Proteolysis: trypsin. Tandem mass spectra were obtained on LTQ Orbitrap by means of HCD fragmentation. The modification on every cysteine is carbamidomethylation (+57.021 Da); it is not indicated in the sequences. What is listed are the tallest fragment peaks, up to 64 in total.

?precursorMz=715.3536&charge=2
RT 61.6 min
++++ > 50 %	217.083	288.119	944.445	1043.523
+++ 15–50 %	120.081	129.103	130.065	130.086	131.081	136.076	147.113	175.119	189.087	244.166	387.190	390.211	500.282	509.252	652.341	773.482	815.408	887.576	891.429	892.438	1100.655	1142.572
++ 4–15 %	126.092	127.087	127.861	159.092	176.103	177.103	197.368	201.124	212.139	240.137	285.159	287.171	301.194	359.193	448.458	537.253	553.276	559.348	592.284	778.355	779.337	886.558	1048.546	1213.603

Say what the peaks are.
  175.119 y1
  553.276 y5
  652.341 y6
  815.408 y7
  944.445 y8
  1043.523 y9
  1142.572 y10
  1213.603 y11
  217.083 b2
  288.119 b3
  387.190 b4
  778.355 b7
  189.087 a2
  359.193 a4
  120.081 immonium F
  136.076 immonium Y

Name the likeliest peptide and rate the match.
SEAVVEYVFSGSR (prob. 99%)

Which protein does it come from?
Staphylococcal nuclease domain-containing protein 1 (SND1, Q7KZF4), residues 527 to 539.

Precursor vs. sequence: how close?
Since the calculated m/z is 715.3515, the error works out to +2.9 ppm.

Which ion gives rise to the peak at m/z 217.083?
The annotation at m/z 217.083 is b2, which stands for the first 2 residues (SE), charge 1+.

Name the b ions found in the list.
b2, b3, b4 and b7.